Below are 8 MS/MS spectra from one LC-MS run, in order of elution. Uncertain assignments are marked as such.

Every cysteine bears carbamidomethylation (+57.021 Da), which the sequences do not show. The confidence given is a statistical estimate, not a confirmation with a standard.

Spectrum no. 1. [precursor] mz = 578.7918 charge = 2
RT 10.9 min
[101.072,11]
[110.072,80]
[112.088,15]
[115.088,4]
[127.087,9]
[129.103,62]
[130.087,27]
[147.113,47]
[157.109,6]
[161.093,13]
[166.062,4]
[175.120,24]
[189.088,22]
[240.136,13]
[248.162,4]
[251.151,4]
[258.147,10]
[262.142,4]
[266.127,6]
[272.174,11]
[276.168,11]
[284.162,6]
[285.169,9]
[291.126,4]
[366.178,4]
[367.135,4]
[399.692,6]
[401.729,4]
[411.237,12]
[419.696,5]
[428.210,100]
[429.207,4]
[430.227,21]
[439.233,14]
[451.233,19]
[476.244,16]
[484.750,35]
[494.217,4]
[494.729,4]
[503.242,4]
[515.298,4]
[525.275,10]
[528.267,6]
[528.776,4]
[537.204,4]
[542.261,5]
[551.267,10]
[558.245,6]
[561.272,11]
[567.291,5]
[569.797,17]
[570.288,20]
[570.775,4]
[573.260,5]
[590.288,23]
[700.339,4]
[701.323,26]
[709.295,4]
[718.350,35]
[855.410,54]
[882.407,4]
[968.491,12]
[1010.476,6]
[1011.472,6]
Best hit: TSIHQNSGGQK
Confidence: 0.99
Residues whose order the peaks leave open: S7-G9
Peak assignments: {"147.113": "y1", "476.244": "y5", "590.288": "y6", "718.350": "y7", "855.410": "y8", "428.210": "y8^2", "968.491": "y9", "484.750": "y9^2", "528.267": "y10^2", "189.088": "b2", "439.233": "b4", "567.291": "b5", "882.407": "b9", "1010.476": "b10", "129.103": "y1-H2O", "130.087": "y1-NH3", "258.147": "y2-NH3", "573.260": "y6-NH3", "700.339": "y7-H2O", "701.323": "y7-NH3", "419.696": "y8-NH3^2", "284.162": "b3-H2O", "161.093": "a2", "411.237": "a4", "251.151": "IH internal", "266.127": "HQ internal", "101.072": "immonium Q", "110.072": "immonium H", "1011.472": "b10 13C"}

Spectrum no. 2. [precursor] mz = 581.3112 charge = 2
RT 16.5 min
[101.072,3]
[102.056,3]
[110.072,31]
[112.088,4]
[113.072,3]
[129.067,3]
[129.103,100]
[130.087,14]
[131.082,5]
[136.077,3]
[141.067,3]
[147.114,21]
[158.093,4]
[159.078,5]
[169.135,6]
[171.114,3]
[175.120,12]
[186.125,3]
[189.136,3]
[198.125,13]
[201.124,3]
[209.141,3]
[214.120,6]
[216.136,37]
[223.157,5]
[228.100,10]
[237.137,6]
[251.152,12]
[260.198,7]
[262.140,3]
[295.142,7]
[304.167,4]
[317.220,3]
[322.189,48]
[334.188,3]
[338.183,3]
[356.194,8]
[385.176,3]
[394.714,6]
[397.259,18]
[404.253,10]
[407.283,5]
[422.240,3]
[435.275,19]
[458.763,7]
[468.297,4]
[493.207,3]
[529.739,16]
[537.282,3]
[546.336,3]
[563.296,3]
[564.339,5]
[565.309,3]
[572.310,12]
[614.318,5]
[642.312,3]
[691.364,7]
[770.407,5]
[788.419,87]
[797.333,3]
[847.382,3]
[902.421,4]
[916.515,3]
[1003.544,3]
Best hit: GTSKPGTESGLK
Confidence: 0.99
Residues whose order the peaks leave open: G1-T2, G6-E8
Peak assignments: {"147.114": "y1", "260.198": "y2", "317.220": "y3", "404.253": "y4", "691.364": "y7", "788.419": "y8", "394.714": "y8^2", "916.515": "y9", "458.763": "y9^2", "1003.544": "y10", "159.078": "b2", "902.421": "b10", "129.103": "y1-H2O", "130.087": "y1-NH3", "770.407": "y8-H2O", "141.067": "b2-H2O", "228.100": "b3-H2O", "356.194": "b4-H2O", "131.082": "a2", "572.310": "prec-H2O^2", "385.176": "PGTE internal", "102.056": "immonium E"}

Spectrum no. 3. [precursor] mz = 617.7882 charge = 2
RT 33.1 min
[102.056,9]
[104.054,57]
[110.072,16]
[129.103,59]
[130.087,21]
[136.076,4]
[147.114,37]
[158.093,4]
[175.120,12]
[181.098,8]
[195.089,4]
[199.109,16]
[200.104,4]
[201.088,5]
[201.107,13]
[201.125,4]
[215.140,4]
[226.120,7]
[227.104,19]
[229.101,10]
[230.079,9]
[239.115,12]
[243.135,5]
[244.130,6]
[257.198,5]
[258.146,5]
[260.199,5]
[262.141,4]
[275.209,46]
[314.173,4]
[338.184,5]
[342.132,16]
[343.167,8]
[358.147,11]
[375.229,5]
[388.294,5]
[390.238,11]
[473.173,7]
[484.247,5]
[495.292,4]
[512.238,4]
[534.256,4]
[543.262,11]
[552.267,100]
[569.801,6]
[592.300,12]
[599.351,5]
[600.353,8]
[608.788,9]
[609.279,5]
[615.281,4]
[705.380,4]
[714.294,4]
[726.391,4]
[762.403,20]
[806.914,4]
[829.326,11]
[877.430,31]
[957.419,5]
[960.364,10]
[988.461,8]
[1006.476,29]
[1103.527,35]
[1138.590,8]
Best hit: MPEDGLSDDKK
Confidence: 0.99
Residues whose order the peaks leave open: S7-D8
Peak assignments: {"147.114": "y1", "275.209": "y2", "390.238": "y3", "592.300": "y5", "705.380": "y6", "762.403": "y7", "877.430": "y8", "1006.476": "y9", "1103.527": "y10", "552.267": "y10^2", "229.101": "b2", "358.147": "b3", "473.173": "b4", "960.364": "b9", "129.103": "y1-H2O", "130.087": "y1-NH3", "257.198": "y2-H2O", "988.461": "y9-H2O", "543.262": "y10-H2O^2", "201.107": "a2", "608.788": "prec-H2O^2", "609.279": "prec-NH3^2", "199.109": "PE-CO internal", "201.125": "LS internal", "227.104": "PE internal", "244.130": "DK internal", "258.146": "GLS internal", "342.132": "PED internal", "512.238": "PEDGL internal", "102.056": "immonium E", "104.054": "immonium M"}

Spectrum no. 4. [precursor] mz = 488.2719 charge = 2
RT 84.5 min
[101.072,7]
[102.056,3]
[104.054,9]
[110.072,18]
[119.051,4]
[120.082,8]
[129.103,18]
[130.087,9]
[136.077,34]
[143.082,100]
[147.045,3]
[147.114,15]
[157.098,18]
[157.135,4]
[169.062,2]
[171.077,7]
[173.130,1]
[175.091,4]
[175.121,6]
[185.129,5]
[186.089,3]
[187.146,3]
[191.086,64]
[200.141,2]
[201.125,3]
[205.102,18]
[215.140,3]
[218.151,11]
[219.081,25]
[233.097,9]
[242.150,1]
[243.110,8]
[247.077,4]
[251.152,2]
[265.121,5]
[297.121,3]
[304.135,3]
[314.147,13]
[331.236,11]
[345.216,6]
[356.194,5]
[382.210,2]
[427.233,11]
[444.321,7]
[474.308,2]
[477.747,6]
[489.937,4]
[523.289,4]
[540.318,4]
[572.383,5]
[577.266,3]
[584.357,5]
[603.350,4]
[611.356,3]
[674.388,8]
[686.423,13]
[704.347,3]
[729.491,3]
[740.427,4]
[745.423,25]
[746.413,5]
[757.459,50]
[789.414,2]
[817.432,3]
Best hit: SMANQLLAK
Confidence: 0.99
Residues whose order the peaks leave open: S1-M2
Peak assignments: {"147.114": "y1", "218.151": "y2", "331.236": "y3", "444.321": "y4", "572.383": "y5", "686.423": "y6", "757.459": "y7", "219.081": "b2", "129.103": "y1-H2O", "130.087": "y1-NH3", "200.141": "y2-H2O", "201.125": "y2-NH3", "740.427": "y7-NH3", "191.086": "a2", "314.147": "ANQ internal", "356.194": "NQL internal", "427.233": "ANQL internal", "101.072": "immonium Q", "104.054": "immonium M"}

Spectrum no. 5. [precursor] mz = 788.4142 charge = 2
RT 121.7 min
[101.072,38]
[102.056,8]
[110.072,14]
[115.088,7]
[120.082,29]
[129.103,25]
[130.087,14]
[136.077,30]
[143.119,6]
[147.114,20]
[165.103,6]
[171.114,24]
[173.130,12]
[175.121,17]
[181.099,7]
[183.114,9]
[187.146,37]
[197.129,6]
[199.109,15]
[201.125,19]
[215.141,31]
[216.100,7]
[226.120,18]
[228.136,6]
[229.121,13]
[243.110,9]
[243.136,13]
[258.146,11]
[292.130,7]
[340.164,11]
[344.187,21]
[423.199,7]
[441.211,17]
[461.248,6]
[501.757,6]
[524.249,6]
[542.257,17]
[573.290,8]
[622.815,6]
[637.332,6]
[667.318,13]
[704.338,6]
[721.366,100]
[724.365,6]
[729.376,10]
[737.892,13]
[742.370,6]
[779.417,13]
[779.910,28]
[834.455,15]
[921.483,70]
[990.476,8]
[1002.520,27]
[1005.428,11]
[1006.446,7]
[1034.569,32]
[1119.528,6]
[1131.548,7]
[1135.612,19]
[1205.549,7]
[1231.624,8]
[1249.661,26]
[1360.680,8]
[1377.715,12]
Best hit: TPQNTISIPYASQR
Confidence: 0.99
Residues whose order the peaks leave open: P9-Y10, A11-Q13
Peak assignments: {"175.121": "y1", "461.248": "y4", "721.366": "y6", "834.455": "y7", "921.483": "y8", "1034.569": "y9", "1135.612": "y10", "1249.661": "y11", "1377.715": "y12", "737.892": "y13^2", "199.109": "b2", "441.211": "b4", "542.257": "b5", "742.370": "b7", "704.338": "y6-NH3", "1360.680": "y12-NH3", "729.376": "y13-NH3^2", "181.099": "b2-H2O", "423.199": "b4-H2O", "524.249": "b5-H2O", "637.332": "b6-H2O", "724.365": "b7-H2O", "171.114": "a2", "779.417": "prec-H2O^2", "779.910": "prec-NH3^2", "173.130": "IS-CO internal", "183.114": "IS-H2O internal", "187.146": "TI-CO internal", "197.129": "TI-H2O internal", "201.125": "IS internal", "215.141": "TI internal", "216.100": "NT internal", "226.120": "PQ internal", "243.110": "QN internal", "340.164": "PQN internal", "101.072": "immonium Q", "136.077": "immonium Y"}

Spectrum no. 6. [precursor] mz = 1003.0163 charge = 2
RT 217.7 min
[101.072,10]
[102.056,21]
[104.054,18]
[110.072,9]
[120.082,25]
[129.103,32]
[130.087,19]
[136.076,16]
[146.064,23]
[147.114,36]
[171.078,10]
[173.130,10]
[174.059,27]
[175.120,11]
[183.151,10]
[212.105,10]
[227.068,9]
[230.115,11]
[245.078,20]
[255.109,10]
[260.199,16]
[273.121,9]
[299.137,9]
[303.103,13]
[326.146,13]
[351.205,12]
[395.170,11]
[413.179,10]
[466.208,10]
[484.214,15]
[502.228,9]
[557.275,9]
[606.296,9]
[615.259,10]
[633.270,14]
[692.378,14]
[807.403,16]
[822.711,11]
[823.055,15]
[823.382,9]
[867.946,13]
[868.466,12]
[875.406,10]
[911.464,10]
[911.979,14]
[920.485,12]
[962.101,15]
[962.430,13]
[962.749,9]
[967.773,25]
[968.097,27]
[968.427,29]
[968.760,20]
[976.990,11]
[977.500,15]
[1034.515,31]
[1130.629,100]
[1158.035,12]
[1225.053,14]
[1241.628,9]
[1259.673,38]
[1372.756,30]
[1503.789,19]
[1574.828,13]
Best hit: AGGSASAMLQ(+0.98)PLLDNQVGFK
Confidence: 0.99
Residues whose order the peaks leave open: A1-S4, A5-S6, P11-L12, N15-V17, G18-F19
Peak assignments: {"147.114": "y1", "351.205": "y3", "692.378": "y6", "807.403": "y7", "920.485": "y8", "1130.629": "y10", "1259.673": "y11", "1372.756": "y12", "1503.789": "y13", "1574.828": "y14", "273.121": "b4", "502.228": "b7", "633.270": "b8", "875.406": "b10", "129.103": "y1-H2O", "130.087": "y1-NH3", "255.109": "b4-H2O", "326.146": "b5-H2O", "413.179": "b6-H2O", "484.214": "b7-H2O", "615.259": "b8-H2O", "101.072": "a2", "212.105": "ASA-H2O internal", "230.115": "ASA internal", "104.054": "immonium M", "120.082": "immonium F"}

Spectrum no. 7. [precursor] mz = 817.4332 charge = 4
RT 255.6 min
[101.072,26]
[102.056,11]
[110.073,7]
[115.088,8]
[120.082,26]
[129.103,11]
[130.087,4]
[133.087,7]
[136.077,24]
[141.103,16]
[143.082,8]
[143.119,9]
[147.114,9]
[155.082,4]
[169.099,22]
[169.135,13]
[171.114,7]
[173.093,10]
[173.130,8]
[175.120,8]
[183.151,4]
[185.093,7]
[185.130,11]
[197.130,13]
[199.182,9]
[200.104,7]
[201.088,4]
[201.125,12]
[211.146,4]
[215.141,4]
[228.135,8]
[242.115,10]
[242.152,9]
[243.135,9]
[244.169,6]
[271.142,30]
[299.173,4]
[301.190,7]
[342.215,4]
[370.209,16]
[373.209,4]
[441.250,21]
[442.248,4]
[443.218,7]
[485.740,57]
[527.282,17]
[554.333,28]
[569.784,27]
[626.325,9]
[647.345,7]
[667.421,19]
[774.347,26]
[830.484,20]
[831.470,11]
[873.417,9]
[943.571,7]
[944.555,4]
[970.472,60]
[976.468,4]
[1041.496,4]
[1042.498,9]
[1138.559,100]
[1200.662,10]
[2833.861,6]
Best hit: AAQVALLYLQELAEELSTALPAPVSCPEGPK isolated at M+1
Confidence: 0.80
Other candidates: AAQVALLYLQ(+0.98)ELAEELSTALPAPVSCPEGPK, 0.05
Deamidation and a 13C precursor both add about 1 Da.
Peak assignments for the first candidate: {"147.114": "y1", "244.169": "y2", "301.190": "y3", "527.282": "y5", "774.347": "y7", "873.417": "y8", "970.472": "y9", "485.740": "y9^2", "1041.496": "y10", "1138.559": "y11", "569.784": "y11^2", "626.325": "y12^2", "143.082": "b2", "271.142": "b3", "370.209": "b4", "441.250": "b5", "554.333": "b6", "667.421": "b7", "830.484": "b8", "943.571": "b9", "1200.662": "b11", "129.103": "y1-H2O", "130.087": "y1-NH3", "115.088": "a2", "342.215": "a4", "141.103": "PA-CO internal", "143.119": "VA-CO internal", "155.082": "GP internal", "169.099": "PA internal", "169.135": "PV-CO internal", "171.114": "VA internal", "173.093": "TA internal", "173.130": "LS-CO internal", "183.151": "LP-CO internal", "185.130": "AL internal", "197.130": "PV internal", "200.104": "AQ internal", "201.088": "AE internal", "201.125": "LS internal", "211.146": "LP internal", "215.141": "EL-CO internal", "228.135": "QV internal", "242.152": "LQ internal", "243.135": "EL internal", "299.173": "AQV internal", "373.209": "LSTA internal", "443.218": "ELAE internal", "101.072": "immonium Q", "102.056": "immonium E", "136.077": "immonium Y", "1042.498": "y10 13C"}

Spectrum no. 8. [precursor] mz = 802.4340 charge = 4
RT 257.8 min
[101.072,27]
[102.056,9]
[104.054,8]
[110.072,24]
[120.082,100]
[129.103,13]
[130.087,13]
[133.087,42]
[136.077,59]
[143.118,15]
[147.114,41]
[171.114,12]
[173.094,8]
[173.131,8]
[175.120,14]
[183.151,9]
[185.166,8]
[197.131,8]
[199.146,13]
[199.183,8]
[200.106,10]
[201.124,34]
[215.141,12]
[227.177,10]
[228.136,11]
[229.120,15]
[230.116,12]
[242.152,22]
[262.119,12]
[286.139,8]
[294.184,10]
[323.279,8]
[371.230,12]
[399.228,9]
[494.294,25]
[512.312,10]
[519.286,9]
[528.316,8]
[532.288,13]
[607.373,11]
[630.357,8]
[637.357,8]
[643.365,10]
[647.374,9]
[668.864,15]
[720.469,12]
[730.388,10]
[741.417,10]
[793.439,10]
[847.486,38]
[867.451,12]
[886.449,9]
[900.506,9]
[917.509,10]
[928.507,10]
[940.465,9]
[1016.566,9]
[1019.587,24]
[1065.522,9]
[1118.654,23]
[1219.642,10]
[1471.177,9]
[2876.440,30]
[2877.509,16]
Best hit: VADILTQLLQTDDSAEFNLVNNALLSIFK isolated at M+1
Confidence: 0.75
Other candidates: VADILTQLLQ(+0.98)TDDSAEFNLVNNALLSIFK, 0.10; VADILTQLLQTDDSAEFN(+0.98)LVNNALLSIFK, 0.05
Peak assignments for the first candidate: {"147.114": "y1", "294.184": "y2", "494.294": "y4", "607.373": "y5", "720.469": "y6", "1019.587": "y9", "1118.654": "y10", "171.114": "b2", "286.139": "b3", "399.228": "b4", "512.312": "b5", "741.417": "b7", "129.103": "y1-H2O", "130.087": "y1-NH3", "143.118": "a2", "371.230": "a4", "101.072": "immonium Q", "102.056": "immonium E", "120.082": "immonium F"}

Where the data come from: organism=Homo sapiens. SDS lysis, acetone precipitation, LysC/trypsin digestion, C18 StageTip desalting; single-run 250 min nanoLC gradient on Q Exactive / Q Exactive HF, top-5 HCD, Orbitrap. Sample details: material: cell line; strain: IOSE397. enzyme=trypsin. The data were collected using HCD fragmentation.